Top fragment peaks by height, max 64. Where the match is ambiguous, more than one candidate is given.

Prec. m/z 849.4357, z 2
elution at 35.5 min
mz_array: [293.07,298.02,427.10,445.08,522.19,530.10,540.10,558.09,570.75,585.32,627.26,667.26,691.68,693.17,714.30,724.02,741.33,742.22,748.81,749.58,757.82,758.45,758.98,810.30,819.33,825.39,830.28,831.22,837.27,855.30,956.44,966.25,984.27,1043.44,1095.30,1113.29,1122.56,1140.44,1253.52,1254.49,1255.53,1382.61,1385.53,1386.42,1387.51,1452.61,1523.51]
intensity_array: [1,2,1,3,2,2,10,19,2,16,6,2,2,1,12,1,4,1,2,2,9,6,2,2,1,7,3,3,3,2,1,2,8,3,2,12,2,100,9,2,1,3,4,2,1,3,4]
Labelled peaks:
  298.02 b3-H2O+
  427.10 b4-H2O+
  445.08 b4+
  540.10 b5-H2O+
  558.09 b5+
  570.75 y10++
  585.32 y5+
  691.68 y12++
  714.30 y6+
  741.33 y13++
  825.39 y7-H2O+
  837.27 b8-H2O+
  855.30 b8+
  984.27 b9+
  1043.44 y9+
  1095.30 b10-H2O+
  1113.29 b10+
  1122.56 y10-H2O+
  1140.44 y10+
  1253.52 y11+
  1254.49 y11+ M+1
  1382.61 y12+
  1452.61 b13+
  1523.51 b14+
Suggested sequence: DTVELPSLEEPELAR (99%)
PTMs: none; Molecular formula: C73H120N18O28; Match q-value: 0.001; Protein: Probable glycine dehydrogenase (decarboxylating) subunit 2 (gcvPB, Q9HPK0); Stretches of unproven order: D1-T2, S7-L8, P11-L13

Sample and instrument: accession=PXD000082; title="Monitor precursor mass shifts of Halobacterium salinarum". Species in the dataset: Halobacterium salinarum and Homo sapiens. The study monitors systematic precursor mass shifts in high-resolution LC-MS/MS proteomics data, using tryptic digests of Halobacterium salinarum NRC-1 lysates, including a gas vesicle-depleted lysate, and human lung adenocarcinoma cell line lysates. This run is a gas vesicle-depleted lysate of H. salinarum NRC-1. Experimental condition: strain: NRC-1; material: gas vesicle-depleted cell lysate; medium: complex Halobacterium medium with trace metals (CM+). Digestion was done with trypsin. Instrument and fragmentation method: LTQ Orbitrap, CID. Fragment masses are of low resolution, good to about 0.5 m/z.